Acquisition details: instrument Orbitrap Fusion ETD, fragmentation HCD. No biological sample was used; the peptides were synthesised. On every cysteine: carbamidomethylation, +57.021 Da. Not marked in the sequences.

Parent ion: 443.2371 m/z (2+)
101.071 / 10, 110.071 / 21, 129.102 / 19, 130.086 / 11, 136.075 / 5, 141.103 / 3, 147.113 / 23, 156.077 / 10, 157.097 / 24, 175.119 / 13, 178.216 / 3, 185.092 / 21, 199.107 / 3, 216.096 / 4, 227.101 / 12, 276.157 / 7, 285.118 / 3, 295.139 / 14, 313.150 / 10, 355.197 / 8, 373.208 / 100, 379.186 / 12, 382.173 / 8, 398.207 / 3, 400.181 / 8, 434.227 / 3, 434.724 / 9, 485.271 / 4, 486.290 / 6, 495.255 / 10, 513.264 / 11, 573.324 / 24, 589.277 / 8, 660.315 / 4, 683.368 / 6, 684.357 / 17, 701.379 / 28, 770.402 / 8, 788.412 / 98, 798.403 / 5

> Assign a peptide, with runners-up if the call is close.
PSQSLPEK (firm)

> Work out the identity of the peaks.
Q immonium 101.071
y1-H2O+ 129.102
y1-NH3+ 130.086
y1+ 147.113
a2+ 157.097
b2+ 185.092
int(PE-CO) 199.107
int(SQ) 216.096
int(PE) 227.101
y2+ 276.157
b3-H2O+ 295.139
b3+ 313.150
y3-H2O+ 355.197
y3+ 373.208
b4-H2O+ 382.173
b4+ 400.181
precursor-H2O++ 434.227
precursor-NH3++ 434.724
a5+ 485.271
y4+ 486.290
b5-H2O+ 495.255
b5+ 513.264
y5+ 573.324
y6-H2O+ 683.368
y6-NH3+ 684.357
y6+ 701.379
y7-H2O+ 770.402
y7+ 788.412